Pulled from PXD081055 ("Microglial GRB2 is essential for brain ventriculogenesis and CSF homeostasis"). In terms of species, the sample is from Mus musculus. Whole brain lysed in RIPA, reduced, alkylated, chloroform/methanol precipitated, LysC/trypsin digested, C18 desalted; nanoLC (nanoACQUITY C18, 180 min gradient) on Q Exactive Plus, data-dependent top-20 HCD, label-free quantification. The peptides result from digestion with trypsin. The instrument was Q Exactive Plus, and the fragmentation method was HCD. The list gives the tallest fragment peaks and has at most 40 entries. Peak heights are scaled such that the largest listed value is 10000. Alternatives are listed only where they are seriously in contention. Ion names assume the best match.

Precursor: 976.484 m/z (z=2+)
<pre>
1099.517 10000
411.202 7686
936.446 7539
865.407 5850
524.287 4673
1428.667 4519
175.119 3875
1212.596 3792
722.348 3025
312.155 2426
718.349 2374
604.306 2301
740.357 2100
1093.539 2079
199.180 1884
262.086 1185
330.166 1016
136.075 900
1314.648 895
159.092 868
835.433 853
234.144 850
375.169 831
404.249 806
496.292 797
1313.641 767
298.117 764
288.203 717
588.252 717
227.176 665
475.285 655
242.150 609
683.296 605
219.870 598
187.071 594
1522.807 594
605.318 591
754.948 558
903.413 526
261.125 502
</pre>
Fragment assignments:
ion	m/z
y10	1099.517
b3	411.202
y9	936.446
y8	865.407
b4	524.287
y13	1428.667
y1	175.119
y11	1212.596
b6-H2O	722.348
IDT-H2O internal	312.155
y7	718.349
y6	604.306
b6	740.357
LI-CO internal	199.180
IDT internal	330.166
immonium Y	136.075
y12 isotope	1314.648
immonium W	159.092
b7-H2O	835.433
a4	496.292
y12	1313.641
b2	298.117
LI internal	227.176
Best candidate: (-17.03)-QWLIDTLYAFNSGAVDR
Certainty: very strong, 99%
Formula: C90H130N22O27
Explained intensity: 84%
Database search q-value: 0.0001
Protein match: 26S proteasome non-ATPase regulatory subunit 13 (Psmd13, Q9WVJ2)
Protein positions: 231-247
Taxon: Mus musculus
Measured neutral mass: 1950.953 Da